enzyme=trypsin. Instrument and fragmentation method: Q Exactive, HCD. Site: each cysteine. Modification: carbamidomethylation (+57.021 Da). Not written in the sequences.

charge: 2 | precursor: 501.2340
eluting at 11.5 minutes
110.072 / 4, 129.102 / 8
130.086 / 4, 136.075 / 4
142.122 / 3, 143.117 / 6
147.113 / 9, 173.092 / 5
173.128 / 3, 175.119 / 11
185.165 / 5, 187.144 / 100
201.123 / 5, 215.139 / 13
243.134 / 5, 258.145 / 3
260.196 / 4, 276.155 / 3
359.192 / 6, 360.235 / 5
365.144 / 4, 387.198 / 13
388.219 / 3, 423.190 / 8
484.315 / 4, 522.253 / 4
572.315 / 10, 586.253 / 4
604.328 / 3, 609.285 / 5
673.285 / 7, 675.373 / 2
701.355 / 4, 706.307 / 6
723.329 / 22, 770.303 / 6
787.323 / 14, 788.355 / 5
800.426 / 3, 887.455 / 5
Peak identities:
* 147.113 = y1
* 276.155 = y2
* 423.190 = y3
* 586.253 = y4
* 673.285 = y5
* 787.323 = y6
* 215.139 = b2
* 129.102 = y1-H2O
* 130.086 = y1-NH3
* 258.145 = y2-H2O
* 359.192 = y3-CH4SO
* 522.253 = y4-CH4SO
* 609.285 = y5-CH4SO
* 723.329 = y6-CH4SO
* 770.303 = y6-NH3
* 187.144 = a2
* 365.144 = int NSY
* 136.075 = immonium Y
Peptide call: TLNSYM(ox)EK
Chance of being right: 0.99
Molecular formula: C42H68N10O16S | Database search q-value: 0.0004 | Residues the ladder does not order: T1-L2